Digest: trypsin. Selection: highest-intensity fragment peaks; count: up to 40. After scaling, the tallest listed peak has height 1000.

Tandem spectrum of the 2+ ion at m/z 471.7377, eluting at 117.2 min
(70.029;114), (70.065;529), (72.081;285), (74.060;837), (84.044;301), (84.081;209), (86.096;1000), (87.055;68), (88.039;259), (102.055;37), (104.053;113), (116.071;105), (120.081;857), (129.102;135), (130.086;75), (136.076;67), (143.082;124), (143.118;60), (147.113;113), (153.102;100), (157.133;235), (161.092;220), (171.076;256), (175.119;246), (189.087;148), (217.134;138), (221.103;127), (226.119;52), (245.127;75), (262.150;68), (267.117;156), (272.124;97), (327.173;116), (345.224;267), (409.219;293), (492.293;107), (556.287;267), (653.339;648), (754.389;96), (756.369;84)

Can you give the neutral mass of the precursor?
The value is 941.461 Da, the product of (m/z − 1.00728) and 2.

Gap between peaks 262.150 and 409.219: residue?
Between the peaks lies a gap of 147.069, matching phenylalanine (F), for which the residue mass is 147.068.

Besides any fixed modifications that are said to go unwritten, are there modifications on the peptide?
No, nothing to report.

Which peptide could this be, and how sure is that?
TSTPFFSR
Reliability: near certain, 99%

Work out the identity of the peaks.
mz,ion
70.07,imm(P)
74.06,a1
120.08,imm(F)
161.09,a2
171.08,b2-H2O
175.12,y1
189.09,b2
245.13,y2-NH3
262.15,y2
272.12,b3-H2O
327.17,y5++
409.22,y3
556.29,y4
653.34,y5
754.39,y6